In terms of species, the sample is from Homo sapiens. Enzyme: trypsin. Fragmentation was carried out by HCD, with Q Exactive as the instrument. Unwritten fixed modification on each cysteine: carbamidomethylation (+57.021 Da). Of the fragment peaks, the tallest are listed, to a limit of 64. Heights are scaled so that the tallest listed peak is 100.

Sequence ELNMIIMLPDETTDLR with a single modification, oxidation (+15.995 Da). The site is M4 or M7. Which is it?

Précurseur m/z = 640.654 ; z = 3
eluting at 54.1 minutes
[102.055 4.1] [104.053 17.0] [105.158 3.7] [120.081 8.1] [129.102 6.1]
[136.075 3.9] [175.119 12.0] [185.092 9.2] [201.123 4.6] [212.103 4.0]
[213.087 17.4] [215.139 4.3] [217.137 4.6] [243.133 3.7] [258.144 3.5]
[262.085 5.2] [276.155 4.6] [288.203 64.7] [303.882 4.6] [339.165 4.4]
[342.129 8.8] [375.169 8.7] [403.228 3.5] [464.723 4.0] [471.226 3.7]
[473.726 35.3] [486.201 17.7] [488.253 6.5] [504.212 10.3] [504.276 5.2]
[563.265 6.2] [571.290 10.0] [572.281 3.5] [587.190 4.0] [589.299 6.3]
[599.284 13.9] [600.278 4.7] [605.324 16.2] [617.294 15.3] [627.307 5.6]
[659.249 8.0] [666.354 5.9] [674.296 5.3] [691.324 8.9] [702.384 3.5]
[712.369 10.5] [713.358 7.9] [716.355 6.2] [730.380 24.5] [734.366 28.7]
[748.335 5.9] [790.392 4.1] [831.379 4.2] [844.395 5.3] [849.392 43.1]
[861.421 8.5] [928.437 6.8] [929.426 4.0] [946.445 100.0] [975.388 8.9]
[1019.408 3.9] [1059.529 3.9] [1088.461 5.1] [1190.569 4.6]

The fragment evidence, b4 at 504.212, b5 at 617.294 and b6 at 730.380, agrees with M4 but not with M7. The modification is on M4: ELNM(+15.99)IIMLPDETTDLR.

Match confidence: 0.99
Peak assignments:
mz,ion
102.055,a1
104.053,immonium M
175.119,y1
185.092,int. PD-CO
213.087,int. PD
215.139,a2
243.133,b2
262.085,int. NM(+15.99)
288.203,y2
339.165,b3-H2O
342.129,int. PDE
375.169,int. LNM(+15.99)
403.228,y3
464.723,y8-H2O(2+)
473.726,y8(2+)
486.201,b4-H2O
488.253,int. LNM(+15.99)I
504.212,b4
504.276,y4
589.299,a5
599.284,b5-H2O
605.324,y5
617.294,b5
659.249,int. PDETTD
702.384,a6
712.369,b6-H2O
713.358,b6-NH3
716.355,y6-H2O
730.380,b6
734.366,y6
831.379,y7-H2O
844.395,b7-NH3
849.392,y7
861.421,b7
928.437,y8-H2O
929.426,y8-NH3
946.445,y8
1059.529,y9
1190.569,y10